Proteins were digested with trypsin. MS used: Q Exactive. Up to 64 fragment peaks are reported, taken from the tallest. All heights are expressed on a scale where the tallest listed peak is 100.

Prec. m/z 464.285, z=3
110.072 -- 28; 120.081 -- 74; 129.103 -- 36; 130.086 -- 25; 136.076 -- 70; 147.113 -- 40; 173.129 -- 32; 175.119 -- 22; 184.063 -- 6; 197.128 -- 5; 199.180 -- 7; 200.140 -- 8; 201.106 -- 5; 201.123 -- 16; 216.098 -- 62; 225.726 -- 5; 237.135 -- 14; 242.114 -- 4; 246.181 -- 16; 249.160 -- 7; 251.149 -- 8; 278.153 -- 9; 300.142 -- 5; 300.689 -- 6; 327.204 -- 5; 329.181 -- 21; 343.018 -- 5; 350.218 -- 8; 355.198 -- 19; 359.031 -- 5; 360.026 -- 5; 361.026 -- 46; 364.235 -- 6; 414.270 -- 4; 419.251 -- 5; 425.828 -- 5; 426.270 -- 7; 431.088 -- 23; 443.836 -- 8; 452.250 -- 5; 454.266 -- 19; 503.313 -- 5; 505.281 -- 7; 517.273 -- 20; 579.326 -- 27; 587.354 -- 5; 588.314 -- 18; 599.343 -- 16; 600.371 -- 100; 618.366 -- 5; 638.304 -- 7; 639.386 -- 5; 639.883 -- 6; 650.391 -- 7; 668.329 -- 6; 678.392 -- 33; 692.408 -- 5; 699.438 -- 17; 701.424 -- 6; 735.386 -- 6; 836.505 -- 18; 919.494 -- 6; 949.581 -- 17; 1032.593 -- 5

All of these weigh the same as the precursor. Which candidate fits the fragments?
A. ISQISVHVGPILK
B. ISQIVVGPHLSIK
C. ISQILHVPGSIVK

Answer: C

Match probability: 0.99
Explained peaks: 110.072 H immonium | 129.103 y1-H2O | 130.086 y1-NH3 | 147.113 y1 | 173.129 a2 | 201.123 b2 | 242.114 int PGS | 246.181 y2 | 300.689 y6^2+ | 329.181 b3 | 350.218 int LHV | 355.198 int PGSI | 364.235 int ILH | 454.266 int PGSIV | 503.313 y5 | 587.354 y11-NH3^2+ | 600.371 y6 | 639.386 y12^2+ | 639.883 y12^2+ isotope | 692.408 b6 | 699.438 y7 | 836.505 y8 | 949.581 y9 | 1032.593 b10